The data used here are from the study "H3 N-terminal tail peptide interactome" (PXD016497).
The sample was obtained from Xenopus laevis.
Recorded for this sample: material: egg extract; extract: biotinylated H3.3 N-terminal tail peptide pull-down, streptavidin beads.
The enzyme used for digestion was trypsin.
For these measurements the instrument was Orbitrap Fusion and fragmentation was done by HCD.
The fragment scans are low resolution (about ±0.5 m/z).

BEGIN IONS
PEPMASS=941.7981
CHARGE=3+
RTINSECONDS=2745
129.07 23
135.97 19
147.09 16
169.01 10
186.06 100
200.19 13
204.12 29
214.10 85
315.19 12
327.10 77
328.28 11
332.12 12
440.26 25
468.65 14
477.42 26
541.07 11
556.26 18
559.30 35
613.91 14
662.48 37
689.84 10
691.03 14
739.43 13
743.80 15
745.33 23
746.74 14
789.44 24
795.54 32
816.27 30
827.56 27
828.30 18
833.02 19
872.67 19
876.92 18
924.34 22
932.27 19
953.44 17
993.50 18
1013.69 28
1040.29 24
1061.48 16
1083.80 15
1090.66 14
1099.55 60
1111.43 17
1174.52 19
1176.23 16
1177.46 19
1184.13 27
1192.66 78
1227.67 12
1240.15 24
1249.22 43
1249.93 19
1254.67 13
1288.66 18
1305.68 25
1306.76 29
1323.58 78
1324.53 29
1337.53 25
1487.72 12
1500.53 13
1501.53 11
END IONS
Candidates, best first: {"NVIIWGNHSSTQYPDASHASVNLQGK": "99%"}
Mods: none
Theoretical neutral mass: 2822.3736 Da
Cleavages seen: 16 of 25
Neutral mass: 2822.372 Da
Order not shown by the fragments: N1-V2, G6-Q12, A16-S17, N22-L23
Peaks accounted for:
y1-H2O: 129.07
immonium Y: 135.97
y1: 147.09
a2 or y2-H2O: 186.06
y2: 204.12
b2: 214.10
b3: 327.10
y3: 332.12
b4: 440.26
y9^2: 477.42
y11^2: 556.26
y5: 559.30
y12^2: 613.91
y13^2: 662.48
y14^2: 743.80
y7: 745.33
y22^3: 795.54
y8: 816.27
y9: 953.44
y10 or b19^2: 1040.29
b20^2: 1083.80
y21^2: 1099.55
y11: 1111.43
y22^2: 1192.66
y23-H2O^2: 1240.15
y23^2: 1249.22
y24^2: 1305.68
y13: 1323.58
y13 M+1: 1324.53
b12: 1337.53
b13: 1500.53
b13 M+1: 1501.53